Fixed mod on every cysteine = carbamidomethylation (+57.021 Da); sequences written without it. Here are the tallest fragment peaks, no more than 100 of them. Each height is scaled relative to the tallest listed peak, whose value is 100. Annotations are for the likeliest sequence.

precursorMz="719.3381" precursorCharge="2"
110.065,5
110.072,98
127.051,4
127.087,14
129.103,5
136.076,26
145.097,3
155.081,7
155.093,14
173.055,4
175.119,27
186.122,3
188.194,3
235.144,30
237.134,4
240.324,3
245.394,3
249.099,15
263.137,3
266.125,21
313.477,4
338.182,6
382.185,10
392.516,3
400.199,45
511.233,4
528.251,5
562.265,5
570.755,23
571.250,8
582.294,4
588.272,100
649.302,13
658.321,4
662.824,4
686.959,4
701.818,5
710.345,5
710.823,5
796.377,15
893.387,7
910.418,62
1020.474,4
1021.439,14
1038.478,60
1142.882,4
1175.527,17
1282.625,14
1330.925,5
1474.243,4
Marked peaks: [(588.272, "y9++"), (110.072, "imm(H)"), (910.418, "y7+"), (1038.478, "y8+"), (400.199, "b3+"), (235.144, "a2+"), (175.119, "y1+"), (136.076, "imm(Y)"), (266.125, "internal HQ"), (1175.527, "y9+"), (796.377, "y6+"), (1021.439, "y8-NH3+"), (649.302, "y5+"), (382.185, "b3-H2O+"), (893.387, "y7-NH3+"), (338.182, "y2+"), (710.823, "p-NH3++"), (710.345, "p-H2O++"), (528.251, "b4+"), (562.265, "y4+"), (511.233, "b4-NH3+"), (1020.474, "y8-H2O+"), (237.134, "internal VH"), (263.137, "b2+")]
Sequence: YVHQNFSSHYR 99%
Matched intensity: 78%; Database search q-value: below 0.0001; Protein: Ras-related protein Rab-38 (RAB38, P57729); Taxon: Homo sapiens; Residues whose order the peaks leave open: Y1-V2, S8-H9

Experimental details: The sample was obtained from Homo sapiens. Conditions of this sample: material: tumor tissue; clinical group: papillary craniopharyngioma. The digesting enzyme was trypsin. MS/MS on Q Exactive Plus, fragmentation by HCD.